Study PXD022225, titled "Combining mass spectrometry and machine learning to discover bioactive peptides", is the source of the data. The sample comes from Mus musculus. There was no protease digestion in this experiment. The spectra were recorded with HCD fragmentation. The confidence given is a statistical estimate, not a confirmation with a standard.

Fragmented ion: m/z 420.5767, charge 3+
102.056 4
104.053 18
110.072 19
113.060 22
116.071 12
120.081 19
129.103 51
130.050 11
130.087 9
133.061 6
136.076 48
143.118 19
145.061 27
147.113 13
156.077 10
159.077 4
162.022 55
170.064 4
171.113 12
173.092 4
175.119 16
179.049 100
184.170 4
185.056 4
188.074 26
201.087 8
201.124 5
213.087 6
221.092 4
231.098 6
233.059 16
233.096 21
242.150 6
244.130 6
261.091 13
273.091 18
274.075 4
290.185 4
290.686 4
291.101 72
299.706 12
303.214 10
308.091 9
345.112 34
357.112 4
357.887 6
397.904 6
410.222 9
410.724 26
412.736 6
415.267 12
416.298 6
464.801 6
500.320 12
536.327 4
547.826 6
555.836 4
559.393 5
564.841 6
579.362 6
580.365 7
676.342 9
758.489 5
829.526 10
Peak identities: y1-H2O 129.103; a2 233.096; immonium M 104.053; y1 147.113; b2 261.091; y10 2+ 500.320; y8 2+ 415.267; y8 829.526; y1-NH3 130.087; y11 2+ 564.841; y9 2+ 464.801; y7 758.489; y5 559.393; immonium E 102.056; y11-H2O 2+ 555.836
Possible peptides:
1. MEAVAAQGKVKK (0.90)
Mods: none; Chemical formula: C54H98N16O16S; Theoretical neutral mass: 1258.7067 Da; Explained intensity: 20%; Cleavages seen: 7 of 11; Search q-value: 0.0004; Organism: Mus musculus; Observed mass: 1258.708 Da; Order not shown by the fragments: A6-Q7, G8-K11